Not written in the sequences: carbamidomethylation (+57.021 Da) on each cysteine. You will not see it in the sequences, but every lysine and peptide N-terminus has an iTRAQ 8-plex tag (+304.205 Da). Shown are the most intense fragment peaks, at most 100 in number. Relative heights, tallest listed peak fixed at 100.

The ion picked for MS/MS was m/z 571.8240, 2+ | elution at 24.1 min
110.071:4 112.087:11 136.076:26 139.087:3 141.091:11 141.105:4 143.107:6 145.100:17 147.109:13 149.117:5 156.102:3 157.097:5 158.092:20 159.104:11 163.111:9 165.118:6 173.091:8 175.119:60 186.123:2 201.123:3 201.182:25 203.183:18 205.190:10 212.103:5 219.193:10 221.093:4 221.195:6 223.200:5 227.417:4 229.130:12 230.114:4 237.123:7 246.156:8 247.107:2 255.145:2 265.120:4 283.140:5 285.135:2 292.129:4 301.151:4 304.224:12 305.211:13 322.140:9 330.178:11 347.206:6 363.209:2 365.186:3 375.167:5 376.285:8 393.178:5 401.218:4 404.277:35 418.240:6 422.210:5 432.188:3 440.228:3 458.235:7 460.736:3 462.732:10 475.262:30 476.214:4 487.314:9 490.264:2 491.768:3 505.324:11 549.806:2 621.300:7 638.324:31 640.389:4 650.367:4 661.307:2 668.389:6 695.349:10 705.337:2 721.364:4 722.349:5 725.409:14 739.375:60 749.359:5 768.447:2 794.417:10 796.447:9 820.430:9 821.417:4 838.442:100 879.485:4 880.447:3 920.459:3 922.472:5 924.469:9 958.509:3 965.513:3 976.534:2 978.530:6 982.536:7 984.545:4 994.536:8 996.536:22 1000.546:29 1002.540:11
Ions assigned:
| m/z | ion |
|---|---|
| 175.119 | y1 |
| 246.156 | y2 |
| 347.206 | y3 |
| 418.240 | y4 |
| 475.262 | y5 |
| 638.324 | y6 |
| 739.375 | y7 |
| 404.277 | b1 |
| 505.324 | b2 |
| 668.389 | b3 |
| 725.409 | b4 |
| 796.447 | b5 |
| 158.092 | y1-17 |
| 229.130 | y2-17 |
| 330.178 | y3-17 |
| 401.218 | y4-17 |
| 458.235 | y5-17 |
| 621.300 | y6-17 |
| 721.364 | y7-18 |
| 722.349 | y7-17 |
| 487.314 | b2-18 |
| 879.485 | b6-18 |
| 376.285 | a1 |
| 640.389 | a3 |
| 173.091 | int(AT) |
| 212.103 | int(GAT-18) |
| 221.093 | int(YG) |
| 230.114 | int(GAT) |
| 237.123 | int(TY-28) |
| 247.107 | int(TY-18) |
| 265.120 | int(TY) |
| 292.129 | int(YGA) |
| 301.151 | int(GATA) |
| 322.140 | int(TYG) |
| 393.178 | int(TYGA) |
| 112.087 | R-17 immonium |
| 136.076 | Y immonium |
| 305.211 | whole tag |
Putative IDs:
  VTYGATAR (prob. 99%)
Calculated monoisotopic mass: 1141.6398 Da
Cleavages seen: 7 of 7
Observed mass: 1141.633 Da

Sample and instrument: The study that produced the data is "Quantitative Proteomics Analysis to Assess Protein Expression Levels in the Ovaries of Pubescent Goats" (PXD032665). Sample: Capra hircus. Sample details: strain: Anhui white goat; material: ovary; itraq mix: prepubertal and pubertal ovaries. Peptides were produced with trypsin as the protease. Run on Q Exactive HF.